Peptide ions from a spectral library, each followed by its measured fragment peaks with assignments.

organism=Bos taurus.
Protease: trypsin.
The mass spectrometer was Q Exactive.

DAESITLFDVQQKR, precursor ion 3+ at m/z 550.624
101.072(10) "Imm-Q"
102.056(15) "Imm-E"
112.077(10)
120.082(25) "Imm-F"
129.103(20)
136.076(16)
147.114(10)
159.077(43) "a2"
173.129(100)
175.120(14) "y1"
185.166(8)
187.072(28) "b2"
187.145(16)
201.124(40)
215.140(12)
244.167(13)
302.314(22)
312.693(11)
325.700(13)
338.708(15)
360.230(34)
372.230(21)
381.235(12)
509.261(8)
541.314(10)
542.783(17)
543.346(8)
567.819(12) "y9++"
601.332(12)
616.405(12)
658.402(9) "y5"
700.401(10)
745.448(12)
753.396(9)
773.428(12) "y6"
900.435(12)
900.517(26)
920.498(26) "y7"
1033.583(11) "y8"
1134.630(8) "y9"
ID confidence: 99%